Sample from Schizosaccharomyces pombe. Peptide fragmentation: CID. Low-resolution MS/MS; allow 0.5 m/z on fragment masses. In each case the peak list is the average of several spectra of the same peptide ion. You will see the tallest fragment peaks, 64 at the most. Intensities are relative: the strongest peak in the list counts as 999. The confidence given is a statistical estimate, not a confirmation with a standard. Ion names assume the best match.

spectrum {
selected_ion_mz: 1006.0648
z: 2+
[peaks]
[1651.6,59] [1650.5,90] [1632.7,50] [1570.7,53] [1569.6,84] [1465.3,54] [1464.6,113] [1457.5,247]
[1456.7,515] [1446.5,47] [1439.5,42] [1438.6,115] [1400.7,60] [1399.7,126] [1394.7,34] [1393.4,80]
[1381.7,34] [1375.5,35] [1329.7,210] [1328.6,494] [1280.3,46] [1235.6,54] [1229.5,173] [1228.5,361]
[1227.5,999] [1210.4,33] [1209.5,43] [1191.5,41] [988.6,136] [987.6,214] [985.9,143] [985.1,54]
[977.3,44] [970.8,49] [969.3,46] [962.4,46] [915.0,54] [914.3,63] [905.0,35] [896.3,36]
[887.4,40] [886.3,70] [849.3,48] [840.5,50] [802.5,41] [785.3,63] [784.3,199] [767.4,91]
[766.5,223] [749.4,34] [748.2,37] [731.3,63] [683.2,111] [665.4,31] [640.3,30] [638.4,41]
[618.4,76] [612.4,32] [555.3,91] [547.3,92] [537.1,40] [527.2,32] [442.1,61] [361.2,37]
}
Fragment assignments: y3 +TLK 361.2, y4 +W 547.3, y5 +A 618.4, y6 +L 731.3, y7 +A 802.5, y11 1227.5, y12 +T 1328.6, y13 +A 1399.7, y14 +G 1456.7, y15 +I 1569.6, y16++ +Q 849.3, b4 442.1, b5 +I 555.3, b7 +GA 683.2, b8 +T 784.3, b15 1464.6, b16 +W 1650.5, y13-H2O 1381.7, y14-H2O 1438.6, b5-H2O 537.1, b8-H2O 766.5, b12-H2O 1191.5, b14-H2O 1375.5, b15-H2O 1446.5, b16-H2O 1632.7, a5 527.2, b8-H2O isotope 767.4, y11 isotope 1228.5, y12 isotope 1329.7, y13 isotope 1400.7, y14-H2O isotope 1439.5, y14 isotope 1457.5, y15 isotope 1570.7, b16 isotope 1651.6
Proposed peptide: IAEQIGATPSQLALAWTLK, probability 99%
Modifications: none | Molecular formula: C92H151N23O27 | Theoretical neutral mass: 2010.1150 Da | Explained intensity: 73% | Bonds covered: 11 of 18 | From protein: Putative voltage-gated potassium channel subunit beta (SPCC965.06, O59826) | Protein positions: 273-291 | Organism: Schizosaccharomyces pombe | Order not shown by the fragments: I1-E3, P9-L12, T17-K19